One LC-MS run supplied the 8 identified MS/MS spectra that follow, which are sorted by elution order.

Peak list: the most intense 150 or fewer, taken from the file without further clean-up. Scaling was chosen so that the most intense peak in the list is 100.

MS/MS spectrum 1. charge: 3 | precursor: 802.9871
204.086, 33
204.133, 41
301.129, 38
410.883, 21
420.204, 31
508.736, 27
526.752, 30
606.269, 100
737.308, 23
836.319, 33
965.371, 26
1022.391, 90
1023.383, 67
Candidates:
* YHGEGYEEGFTDGNNMGESEGK, 0.90
Mods: none
From protein: LOC100037152 protein (lto1.S, A2RV85)
Ions assigned:
204.133 y2
301.129 b2
420.204 y4
606.269 y6
737.308 y7
836.319 b7
965.371 b8
1022.391 b9

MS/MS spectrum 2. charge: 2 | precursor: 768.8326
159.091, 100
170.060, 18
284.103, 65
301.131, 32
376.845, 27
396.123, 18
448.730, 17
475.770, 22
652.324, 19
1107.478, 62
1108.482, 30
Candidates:
* WNEPDQDTEAGFK, 0.90
Mods: none
Ions assigned:
159.091 imm(W)
284.103 b2-NH3
301.131 b2
652.324 y6
1107.478 y10
1108.482 y10 13C

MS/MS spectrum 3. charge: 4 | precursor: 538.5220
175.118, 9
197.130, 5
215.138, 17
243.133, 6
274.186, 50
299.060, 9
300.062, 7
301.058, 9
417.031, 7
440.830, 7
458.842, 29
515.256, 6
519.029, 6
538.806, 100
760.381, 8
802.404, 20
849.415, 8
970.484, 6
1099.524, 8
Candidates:
* LEELEREEALHGELNDVR, 0.90
Mods: none
From protein: Protein phosphatase 1 regulatory subunit 19 (uri1.L, A0A1L8GL91)
Ions assigned:
175.118 y1
215.138 a2
243.133 b2
274.186 y2
760.381 y13-H2O 2+
802.404 y7
1099.524 b9

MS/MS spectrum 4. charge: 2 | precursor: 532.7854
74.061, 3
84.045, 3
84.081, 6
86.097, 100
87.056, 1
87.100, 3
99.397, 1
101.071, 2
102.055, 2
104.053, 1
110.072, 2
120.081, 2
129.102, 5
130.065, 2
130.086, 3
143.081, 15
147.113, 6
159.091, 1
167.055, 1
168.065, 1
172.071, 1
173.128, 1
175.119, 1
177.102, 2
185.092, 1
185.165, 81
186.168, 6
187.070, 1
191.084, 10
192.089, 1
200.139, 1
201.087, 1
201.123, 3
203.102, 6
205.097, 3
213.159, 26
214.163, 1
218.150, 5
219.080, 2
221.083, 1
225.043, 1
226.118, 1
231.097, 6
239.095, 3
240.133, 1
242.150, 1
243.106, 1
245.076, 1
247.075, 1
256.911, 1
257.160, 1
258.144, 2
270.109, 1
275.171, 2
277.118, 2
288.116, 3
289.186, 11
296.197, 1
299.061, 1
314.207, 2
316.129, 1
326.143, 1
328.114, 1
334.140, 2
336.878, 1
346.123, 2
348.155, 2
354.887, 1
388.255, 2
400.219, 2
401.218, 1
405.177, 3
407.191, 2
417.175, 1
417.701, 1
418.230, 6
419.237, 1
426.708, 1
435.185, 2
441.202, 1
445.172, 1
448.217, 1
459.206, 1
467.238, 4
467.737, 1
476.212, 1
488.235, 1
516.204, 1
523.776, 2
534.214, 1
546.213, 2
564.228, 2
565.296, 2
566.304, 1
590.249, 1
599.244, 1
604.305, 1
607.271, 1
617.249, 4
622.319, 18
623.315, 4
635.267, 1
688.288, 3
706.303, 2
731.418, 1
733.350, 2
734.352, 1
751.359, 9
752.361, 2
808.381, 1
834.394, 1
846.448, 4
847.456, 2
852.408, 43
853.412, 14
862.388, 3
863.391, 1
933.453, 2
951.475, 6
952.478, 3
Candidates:
* IVTEGFEAAK, 0.99
Mods: none
Ions assigned:
74.061 imm(T)
84.045 imm(E-H2O)
84.081 imm(K-NH3)
86.097 imm(L/I)
87.100 imm(L/I) 13C
102.055 imm(E)
120.081 imm(F)
129.102 y1-H2O
130.086 y1-NH3
143.081 AA internal
147.113 y1
177.102 GF-CO internal
185.165 a2
186.168 a2 13C
187.070 EG internal
200.139 y2-H2O
201.087 EA internal
201.123 y2-NH3
203.102 TE-CO internal
205.097 GF internal
213.159 b2
214.163 b2 13C
218.150 y2
231.097 TE internal
270.109 TEG-H2O internal
277.118 FE internal
288.116 TEG internal
289.186 y3
296.197 b3-H2O
314.207 b3
316.129 EGF-H2O internal
334.140 EGF internal
348.155 FEA internal
400.219 y4-H2O
405.177 GFEA internal
417.701 y8-H2O 2+
418.230 y4
419.237 y4 13C
426.708 y8 2+
435.185 TEGF internal
467.238 y9-H2O 2+
467.737 y9-H2O 2+ 13C
523.776 p-H2O 2+
565.296 y5
566.304 y5 13C
604.305 y6-H2O
622.319 y6
733.350 y7-H2O
734.352 y7-H2O 13C
751.359 y7
752.361 y7 13C
834.394 y8-H2O
852.408 y8
853.412 y8 13C
951.475 y9
952.478 y9 13C

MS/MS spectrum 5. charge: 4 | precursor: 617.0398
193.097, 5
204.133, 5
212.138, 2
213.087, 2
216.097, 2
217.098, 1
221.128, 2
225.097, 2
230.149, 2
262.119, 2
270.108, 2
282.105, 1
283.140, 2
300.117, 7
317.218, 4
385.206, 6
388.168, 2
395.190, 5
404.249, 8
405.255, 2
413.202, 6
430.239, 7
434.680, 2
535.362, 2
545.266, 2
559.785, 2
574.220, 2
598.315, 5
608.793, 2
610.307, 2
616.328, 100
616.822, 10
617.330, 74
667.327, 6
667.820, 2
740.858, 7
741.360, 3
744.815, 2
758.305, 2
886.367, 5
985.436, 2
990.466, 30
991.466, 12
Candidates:
* GYEHSPSQVFNTKPGQYDASPR, 0.90
Mods: none
Ions assigned:
193.097 a2
212.138 TK-H2O internal
216.097 SQ internal
225.097 HS internal
230.149 TK internal
262.119 FN internal
283.140 PGQ internal
430.239 y4
434.680 b8-H2O 2+
545.266 y5
559.785 y10 2+
574.220 b5
610.307 y11 2+
667.327 y12 2+
740.858 y13 2+
741.360 y13 2+ 13C
758.305 b7
886.367 b8
985.436 b9
990.466 y9
991.466 y9 13C

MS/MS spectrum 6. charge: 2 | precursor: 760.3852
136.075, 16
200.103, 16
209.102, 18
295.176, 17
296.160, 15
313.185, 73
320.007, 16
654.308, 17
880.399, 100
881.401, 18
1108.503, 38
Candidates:
* QALVLDPENETYK, 0.90
Mods: none
Ions assigned:
136.075 imm(Y)
200.103 b2
295.176 b3-H2O
296.160 b3-NH3
313.185 b3
654.308 y5
880.399 y7
881.401 y7 13C
1108.503 y9

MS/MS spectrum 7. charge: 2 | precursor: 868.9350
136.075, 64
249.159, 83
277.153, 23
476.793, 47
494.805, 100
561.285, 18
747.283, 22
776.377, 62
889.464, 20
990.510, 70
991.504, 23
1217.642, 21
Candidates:
* YINENLTINTDELGK, 0.90
Mods: none
Ions assigned:
136.075 imm(Y)
249.159 a2
277.153 b2
561.285 y5
776.377 y7
889.464 y8
990.510 y9
1217.642 y11

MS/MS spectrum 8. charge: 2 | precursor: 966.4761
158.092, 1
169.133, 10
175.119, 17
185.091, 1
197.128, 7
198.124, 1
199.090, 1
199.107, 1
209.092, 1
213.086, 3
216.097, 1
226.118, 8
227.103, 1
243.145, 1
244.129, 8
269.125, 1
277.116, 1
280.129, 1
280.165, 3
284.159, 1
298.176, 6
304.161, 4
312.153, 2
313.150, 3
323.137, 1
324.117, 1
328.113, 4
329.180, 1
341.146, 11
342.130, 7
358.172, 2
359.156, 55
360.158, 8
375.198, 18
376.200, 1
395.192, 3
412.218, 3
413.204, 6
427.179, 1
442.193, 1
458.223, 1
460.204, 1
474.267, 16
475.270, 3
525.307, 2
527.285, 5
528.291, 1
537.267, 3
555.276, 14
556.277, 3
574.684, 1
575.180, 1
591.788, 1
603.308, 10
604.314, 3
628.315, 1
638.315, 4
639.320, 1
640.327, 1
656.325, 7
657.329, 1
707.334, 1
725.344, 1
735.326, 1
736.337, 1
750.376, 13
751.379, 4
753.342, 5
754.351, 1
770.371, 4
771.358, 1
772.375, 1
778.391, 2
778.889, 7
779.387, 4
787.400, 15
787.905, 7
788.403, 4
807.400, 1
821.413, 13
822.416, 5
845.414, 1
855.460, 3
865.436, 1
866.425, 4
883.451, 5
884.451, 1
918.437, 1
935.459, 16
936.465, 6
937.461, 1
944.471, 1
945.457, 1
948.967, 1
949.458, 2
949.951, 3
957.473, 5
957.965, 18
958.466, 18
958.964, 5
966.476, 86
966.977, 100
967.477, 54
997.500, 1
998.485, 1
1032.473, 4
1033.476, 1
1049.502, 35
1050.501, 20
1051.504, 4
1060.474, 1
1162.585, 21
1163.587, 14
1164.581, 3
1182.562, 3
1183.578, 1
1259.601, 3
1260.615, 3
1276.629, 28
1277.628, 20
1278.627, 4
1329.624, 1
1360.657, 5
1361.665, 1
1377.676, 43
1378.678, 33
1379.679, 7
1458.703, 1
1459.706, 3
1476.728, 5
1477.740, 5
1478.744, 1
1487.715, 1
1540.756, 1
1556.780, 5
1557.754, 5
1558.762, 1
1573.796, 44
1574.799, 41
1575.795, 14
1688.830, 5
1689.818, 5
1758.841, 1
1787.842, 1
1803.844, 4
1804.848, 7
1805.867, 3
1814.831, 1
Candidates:
* KDDPVTNLNNAFEVAER, 0.99
Mods: none
Ions assigned:
158.092 y1-NH3
169.133 PV-CO internal
175.119 y1
185.091 DP-CO internal
197.128 PV internal
213.086 DP internal
216.097 TN internal
226.118 b2-H2O
227.103 b2-NH3
244.129 b2
277.116 FE internal
280.165 PVT-H2O internal
298.176 PVT internal
304.161 y2
312.153 DPV internal
328.113 DDP internal
329.180 TNL internal
341.146 b3-H2O
342.130 b3-NH3
358.172 y3-NH3
359.156 b3
360.158 b3 13C
375.198 y3
376.200 y3 13C
412.218 PVTN internal
413.204 DPVT internal
427.179 DDPV internal
474.267 y4
475.270 y4 13C
525.307 PVTNL internal
527.285 a5
528.291 a5 13C
537.267 b5-H2O
555.276 b5
556.277 b5 13C
591.788 b11 2+
603.308 y5
604.314 y5 13C
638.315 b6-H2O
639.320 b6-H2O 13C
656.325 b6
657.329 b6 13C
750.376 y6
751.379 y6 13C
753.342 b7-NH3
754.351 b7-NH3 13C
770.371 b7
778.391 y14-H2O 2+
778.889 y14-NH3 2+
779.387 y14-NH3 2+ 13C
787.400 y14 2+
787.905 y14 2+ 13C
788.403 y14 2+ 13C2
821.413 y7
822.416 y7 13C
855.460 a8
865.436 b8-H2O
866.425 b8-NH3
883.451 b8
884.451 b8 13C
918.437 y8-NH3
935.459 y8
936.465 y8 13C
937.461 y8 13C2
957.473 p-H2O 2+
957.965 p-NH3 2+
958.466 p-NH3 2+ 13C
958.964 p-NH3 2+ 13C2
966.476 p 2+
966.977 p 2+ 13C
967.477 p 2+ 13C2
997.500 b9
1032.473 y9-NH3
1033.476 y9-NH3 13C
1049.502 y9
1050.501 y9 13C
1051.504 y9 13C2
1162.585 y10
1163.587 y10 13C
1164.581 y10 13C2
1182.562 b11
1259.601 y11-NH3
1260.615 y11-NH3 13C
1276.629 y11
1277.628 y11 13C
1278.627 y11 13C2
1360.657 y12-NH3
1361.665 y12-NH3 13C
1377.676 y12
1378.678 y12 13C
1379.679 y12 13C2
1459.706 y13-NH3
1476.728 y13
1477.740 y13 13C
1478.744 y13 13C2
1556.780 y14-NH3
1557.754 b14
1558.762 b14 13C
1573.796 y14
1574.799 y14 13C
1575.795 y14 13C2
1688.830 y15
1803.844 y16
1804.848 y16 13C
1805.867 y16 13C2

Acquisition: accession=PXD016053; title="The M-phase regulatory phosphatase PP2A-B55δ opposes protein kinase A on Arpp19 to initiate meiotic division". In terms of species, the sample is from Xenopus laevis. Digest: trypsin. Instrument for these spectra: Q Exactive Plus.